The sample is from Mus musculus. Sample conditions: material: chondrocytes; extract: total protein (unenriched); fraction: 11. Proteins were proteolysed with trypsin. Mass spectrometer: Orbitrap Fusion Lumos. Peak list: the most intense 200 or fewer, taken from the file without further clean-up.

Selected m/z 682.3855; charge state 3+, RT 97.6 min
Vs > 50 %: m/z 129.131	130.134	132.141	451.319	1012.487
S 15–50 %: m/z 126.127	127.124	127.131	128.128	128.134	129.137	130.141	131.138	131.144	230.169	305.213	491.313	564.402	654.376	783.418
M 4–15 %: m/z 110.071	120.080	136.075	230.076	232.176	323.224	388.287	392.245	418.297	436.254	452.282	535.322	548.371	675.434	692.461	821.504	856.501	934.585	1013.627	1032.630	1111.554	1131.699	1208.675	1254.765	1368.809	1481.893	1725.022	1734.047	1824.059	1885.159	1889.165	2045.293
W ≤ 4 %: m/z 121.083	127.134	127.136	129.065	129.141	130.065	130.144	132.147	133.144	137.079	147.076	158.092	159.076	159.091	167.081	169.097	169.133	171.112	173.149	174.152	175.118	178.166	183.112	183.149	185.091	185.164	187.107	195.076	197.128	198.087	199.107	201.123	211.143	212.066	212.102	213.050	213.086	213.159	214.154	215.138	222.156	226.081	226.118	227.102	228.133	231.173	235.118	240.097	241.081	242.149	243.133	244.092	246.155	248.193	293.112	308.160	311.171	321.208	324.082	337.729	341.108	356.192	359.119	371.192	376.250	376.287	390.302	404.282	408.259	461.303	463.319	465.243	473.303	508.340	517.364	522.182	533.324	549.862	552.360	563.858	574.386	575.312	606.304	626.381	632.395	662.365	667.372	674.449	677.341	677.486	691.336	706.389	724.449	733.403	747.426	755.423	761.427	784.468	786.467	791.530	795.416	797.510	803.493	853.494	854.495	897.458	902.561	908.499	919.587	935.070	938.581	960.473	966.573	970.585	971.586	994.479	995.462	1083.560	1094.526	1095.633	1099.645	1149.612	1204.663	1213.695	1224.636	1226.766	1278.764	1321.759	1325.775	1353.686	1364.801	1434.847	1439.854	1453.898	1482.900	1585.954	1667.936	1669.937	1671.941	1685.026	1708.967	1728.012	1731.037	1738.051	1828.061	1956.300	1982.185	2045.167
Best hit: [TMTpro]-SVYENDVLEQLK[TMTpro]
Reliability: 99%
Modified residues: a TMTpro tag on the N-terminus and a TMTpro tag on K12
Formula: C79[13C]14H151N17[15N]4O29
Backbone bonds with an ion: 11 of 11
Source protein: Regulation of nuclear pre-mRNA domain-containing protein 1A (Rprd1a, Q8VDS4)
Position in protein: 115-126
Species: Mus musculus
Fragment assignments: tag reporter at 132.141; y1 at 451.319; b6 at 1012.487; tag reporter at 130.134; tag reporter at 129.131; tag reporter at 131.144; tag reporter at 131.138; tag reporter at 128.134; tag reporter at 127.124; tag reporter at 130.141; tag reporter at 129.137; tag reporter at 128.128; tag reporter at 127.131; tag reporter at 126.127; y2 at 564.402; b3 at 654.376; b2 at 491.313; b4 at 783.418; cleaved tag at 305.213; imm(Y) at 136.075; b7 at 1111.554; b1 at 392.245; y4 at 821.504; y3 at 692.461; y5 at 934.585; y3-17 at 675.434; ND internal at 230.076; b6-17 at 995.462; b5 at 897.458; LE internal at 243.133; YE internal at 293.112; EN-18 internal at 226.081; LE-28 internal at 215.138; tag reporter at 132.147; y4-18 at 803.493; a2 at 463.319; YEND internal at 522.182; tag reporter at 133.144; END-18 internal at 341.108; END internal at 359.119; b8 at 1224.636; b2-18 at 473.303; b6-18 at 994.479; LEQ internal at 371.192; a3 at 626.381; QL internal at 242.149; EN internal at 244.092; QL-28 internal at 214.154; y3-18 at 674.449; VL-28 internal at 185.164; a4 at 755.423; b9 at 1353.686; a7 at 1083.560; tag reporter at 129.141; tag reporter at 130.144; imm(Y) M+1 at 137.079; VL internal at 213.159; b7-17 at 1094.526; tag reporter at 127.134; tag reporter at 127.136